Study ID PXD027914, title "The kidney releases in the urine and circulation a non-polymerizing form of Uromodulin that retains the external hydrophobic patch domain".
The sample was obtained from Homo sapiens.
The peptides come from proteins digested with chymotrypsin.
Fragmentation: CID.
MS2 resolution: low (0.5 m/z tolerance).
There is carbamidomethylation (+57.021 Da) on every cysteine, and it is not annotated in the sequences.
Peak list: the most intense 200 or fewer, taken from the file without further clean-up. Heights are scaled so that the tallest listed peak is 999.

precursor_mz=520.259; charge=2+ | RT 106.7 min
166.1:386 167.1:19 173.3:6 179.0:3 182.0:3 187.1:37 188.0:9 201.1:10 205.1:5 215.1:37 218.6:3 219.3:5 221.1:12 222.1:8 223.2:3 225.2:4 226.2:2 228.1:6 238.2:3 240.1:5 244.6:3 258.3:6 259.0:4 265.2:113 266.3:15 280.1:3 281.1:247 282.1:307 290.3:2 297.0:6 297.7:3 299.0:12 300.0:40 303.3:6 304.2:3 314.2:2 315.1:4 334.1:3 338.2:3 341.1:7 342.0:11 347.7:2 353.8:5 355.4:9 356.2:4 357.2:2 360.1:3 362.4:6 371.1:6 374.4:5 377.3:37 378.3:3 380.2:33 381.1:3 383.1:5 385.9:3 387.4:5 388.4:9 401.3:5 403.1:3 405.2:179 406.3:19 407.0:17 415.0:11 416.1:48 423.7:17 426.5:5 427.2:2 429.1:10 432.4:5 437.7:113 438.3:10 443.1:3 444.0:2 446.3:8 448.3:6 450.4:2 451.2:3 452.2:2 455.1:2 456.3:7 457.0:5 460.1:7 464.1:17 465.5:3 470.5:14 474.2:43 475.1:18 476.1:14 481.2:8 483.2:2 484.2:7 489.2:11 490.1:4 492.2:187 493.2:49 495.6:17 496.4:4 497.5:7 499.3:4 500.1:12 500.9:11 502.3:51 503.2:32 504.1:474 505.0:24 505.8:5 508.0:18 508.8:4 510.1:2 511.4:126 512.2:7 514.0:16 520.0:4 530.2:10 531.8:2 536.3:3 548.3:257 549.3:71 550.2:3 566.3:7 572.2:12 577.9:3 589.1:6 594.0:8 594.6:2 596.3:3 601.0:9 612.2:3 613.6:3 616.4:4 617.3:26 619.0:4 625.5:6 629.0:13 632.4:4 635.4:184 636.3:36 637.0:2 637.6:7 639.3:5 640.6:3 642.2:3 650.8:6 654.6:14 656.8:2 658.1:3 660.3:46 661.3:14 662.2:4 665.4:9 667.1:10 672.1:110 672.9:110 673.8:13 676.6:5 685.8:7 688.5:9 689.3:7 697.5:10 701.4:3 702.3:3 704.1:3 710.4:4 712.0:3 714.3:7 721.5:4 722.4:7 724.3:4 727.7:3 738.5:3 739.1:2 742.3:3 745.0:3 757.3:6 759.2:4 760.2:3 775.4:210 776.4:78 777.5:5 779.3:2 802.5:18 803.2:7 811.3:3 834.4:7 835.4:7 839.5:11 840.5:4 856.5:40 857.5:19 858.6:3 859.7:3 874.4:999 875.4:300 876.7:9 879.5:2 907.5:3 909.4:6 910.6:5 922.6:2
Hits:
1. VTGFSPADVF - very high, 99%
Modified residues: none
Formula: C49H70N10O15
Cleavages seen: 5 of 9
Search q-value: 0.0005
Precursor neutral mass: 1038.503 Da
Stretches of unproven order: V1-F4, P6-A7
Peak assignments:
y1: 166.1
y2: 265.2
a4: 377.3
y3: 380.2
y3 iso1: 381.1
b4: 405.2
b4 iso1: 406.3
b5-H2O: 474.2
b5-H2O iso1: 475.1
b5: 492.2
b5 iso1: 493.2
precursor-H2O^2: 511.4
y5: 548.3
y5 iso1: 549.3
y6-H2O: 617.3
y6: 635.4
y6 iso1: 636.3
b7: 660.3
b7 iso1: 661.3
b8: 775.4
b8 iso1: 776.4
b9-H2O: 856.5
b9-H2O iso1: 857.5
b9: 874.4
b9 iso1: 875.4